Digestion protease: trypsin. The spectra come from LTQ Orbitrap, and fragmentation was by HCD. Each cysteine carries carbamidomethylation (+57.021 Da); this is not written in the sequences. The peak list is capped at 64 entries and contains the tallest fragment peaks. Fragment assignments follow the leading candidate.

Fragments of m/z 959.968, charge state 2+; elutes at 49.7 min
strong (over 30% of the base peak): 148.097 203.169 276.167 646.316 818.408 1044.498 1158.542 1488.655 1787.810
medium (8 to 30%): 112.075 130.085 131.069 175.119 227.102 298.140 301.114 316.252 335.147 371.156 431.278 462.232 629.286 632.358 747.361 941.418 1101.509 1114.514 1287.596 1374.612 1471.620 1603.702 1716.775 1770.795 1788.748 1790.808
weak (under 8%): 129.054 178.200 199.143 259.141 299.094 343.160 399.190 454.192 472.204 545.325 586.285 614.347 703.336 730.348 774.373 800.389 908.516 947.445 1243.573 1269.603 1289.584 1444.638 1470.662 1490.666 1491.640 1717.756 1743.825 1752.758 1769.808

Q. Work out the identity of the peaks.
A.
175.119  y1
203.169  b2
227.102  internal PE
259.141  y2-NH3
276.167  y2
298.140  internal PEA
316.252  b3
343.160  internal LDN
371.156  internal PSGE
399.190  internal PEAT
431.278  b4
462.232  y4
472.204  internal PSGET
545.325  b5
614.347  b6-H2O
629.286  y6-NH3
632.358  b6
646.316  y6
730.348  y7-NH3
747.361  y7
800.389  y8-H2O
818.408  b8
947.445  y9
1044.498  y10
1101.509  y11
1158.542  y12
1287.596  y13
1374.612  y14
1470.662  y15-H2O
1471.620  y15-NH3
1488.655  y15
1603.702  y16
1716.775  y17
1769.808  y18-H2O
1770.795  y18-NH3
1787.810  y18

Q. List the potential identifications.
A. {"(+32.06)-VALDNSEGGPEATPSGETR": "good"}